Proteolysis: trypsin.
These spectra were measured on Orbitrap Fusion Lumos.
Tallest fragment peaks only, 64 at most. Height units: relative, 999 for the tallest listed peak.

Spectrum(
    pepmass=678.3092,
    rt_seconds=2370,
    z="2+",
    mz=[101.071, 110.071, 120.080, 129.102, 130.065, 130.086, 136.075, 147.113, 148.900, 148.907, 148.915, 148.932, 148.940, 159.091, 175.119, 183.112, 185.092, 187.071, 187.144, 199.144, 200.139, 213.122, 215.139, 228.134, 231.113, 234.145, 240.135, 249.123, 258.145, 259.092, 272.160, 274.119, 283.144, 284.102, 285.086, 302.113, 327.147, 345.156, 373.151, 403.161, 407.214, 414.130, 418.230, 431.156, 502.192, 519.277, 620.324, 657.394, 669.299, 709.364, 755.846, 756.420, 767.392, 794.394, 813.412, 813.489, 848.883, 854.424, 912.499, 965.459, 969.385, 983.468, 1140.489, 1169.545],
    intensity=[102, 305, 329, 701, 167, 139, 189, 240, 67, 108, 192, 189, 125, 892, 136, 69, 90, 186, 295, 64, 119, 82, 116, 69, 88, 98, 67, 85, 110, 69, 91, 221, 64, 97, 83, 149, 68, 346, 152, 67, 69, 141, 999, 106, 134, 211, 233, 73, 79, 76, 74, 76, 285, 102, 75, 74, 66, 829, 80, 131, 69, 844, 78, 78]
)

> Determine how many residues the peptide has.
Number of residues: 12.

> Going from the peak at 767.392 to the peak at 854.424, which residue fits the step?
They sit 87.032 apart, and that matches serine (S) (residue mass 87.032).

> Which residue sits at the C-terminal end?
Lysine, symbol K.

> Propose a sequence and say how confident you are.
1) ADWESFTTPSSK | 99%

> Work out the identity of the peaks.
F immonium: 120.08
y1-H2O: 129.10
y1-NH3: 130.09
y1: 147.11
W immonium: 159.09
int PS: 185.09
b2: 187.07
int FT-H2O: 231.11
y2: 234.15
int FT: 249.12
int DW-CO: 274.12
int DW: 302.11
a3: 345.16
b3: 373.15
int WES: 403.16
y4: 418.23
int DWE: 431.16
b4: 502.19
y5: 519.28
y6: 620.32
precursor-H2O++: 669.30
y7: 767.39
y8: 854.42
y9-H2O: 965.46
y9: 983.47
y10: 1169.55

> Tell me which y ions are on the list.
y1, y2, y4, y5, y6, y7, y8, y9 and y10.

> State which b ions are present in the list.
b2, b3 and b4.

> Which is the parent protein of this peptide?
Phage tail protein (CTM59_10840, A0A2M8TIH2), residues 272 to 283 (shared; other genes: 11).

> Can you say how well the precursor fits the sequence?
Using the theoretical m/z of 678.3093, one obtains an error of -0.2 ppm.